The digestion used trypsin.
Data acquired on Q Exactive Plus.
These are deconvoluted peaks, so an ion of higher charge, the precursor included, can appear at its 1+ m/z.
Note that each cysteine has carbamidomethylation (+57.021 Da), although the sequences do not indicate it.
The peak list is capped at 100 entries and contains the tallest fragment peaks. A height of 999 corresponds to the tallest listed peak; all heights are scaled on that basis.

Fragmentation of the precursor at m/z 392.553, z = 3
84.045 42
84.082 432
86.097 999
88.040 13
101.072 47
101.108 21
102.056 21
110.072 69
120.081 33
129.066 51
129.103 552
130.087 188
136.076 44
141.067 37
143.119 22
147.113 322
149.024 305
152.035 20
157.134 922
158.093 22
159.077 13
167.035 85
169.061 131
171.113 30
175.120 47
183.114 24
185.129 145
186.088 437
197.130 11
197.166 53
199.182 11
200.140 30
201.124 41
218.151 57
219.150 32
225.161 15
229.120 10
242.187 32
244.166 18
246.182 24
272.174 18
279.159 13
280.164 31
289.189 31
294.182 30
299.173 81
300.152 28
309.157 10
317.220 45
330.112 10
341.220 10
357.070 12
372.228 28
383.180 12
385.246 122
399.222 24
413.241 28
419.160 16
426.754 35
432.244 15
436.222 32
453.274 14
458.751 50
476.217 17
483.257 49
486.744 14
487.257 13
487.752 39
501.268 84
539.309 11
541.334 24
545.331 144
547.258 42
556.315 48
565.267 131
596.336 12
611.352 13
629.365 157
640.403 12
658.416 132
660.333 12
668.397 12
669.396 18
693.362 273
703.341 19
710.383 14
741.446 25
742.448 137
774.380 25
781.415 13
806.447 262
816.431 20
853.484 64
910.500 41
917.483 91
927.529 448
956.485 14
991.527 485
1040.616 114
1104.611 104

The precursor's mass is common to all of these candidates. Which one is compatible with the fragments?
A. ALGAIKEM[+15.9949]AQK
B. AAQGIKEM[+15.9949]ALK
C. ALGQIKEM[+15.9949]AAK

(C)
The counts of b and y ions that match are 5 for A, 2 for B and 10 for C.

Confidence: 0.99
Assignments: 84.045 (imm E-18) | 84.082 (imm K-17) | 86.097 (imm L/I) | 101.072 (imm Q) | 101.108 (imm K) | 102.056 (imm E) | 129.103 (y1-18) | 130.087 (y1-17) | 143.119 (internal LG-28) | 147.113 (y1) | 157.134 (a2) | 158.093 (internal GQ-28) | 171.113 (internal LG) | 185.129 (b2) | 186.088 (internal GQ) | 200.140 (y2-18) | 201.124 (y2-17) | 218.151 (y2) | 242.187 (internal IK) | 289.189 (y3) | 299.173 (internal LGQ) | 372.228 (y4-64) | 419.160 (internal EM[+15.9949]AA) | 436.222 (y4) | 458.751 (y8-18(2+)) | 476.217 (internal KEM[+15.9949]A) | 487.257 (y9-18(2+)) | 487.752 (y9-17(2+)) | 501.268 (y5-64) | 547.258 (y5-18) | 565.267 (y5) | 629.365 (y6-64) | 693.362 (y6) | 742.448 (y7-64) | 806.447 (y7) | 917.483 (y8-17) | 927.529 (y9-64) | 991.527 (y9) | 1040.616 (y10-64) | 1104.611 (y10)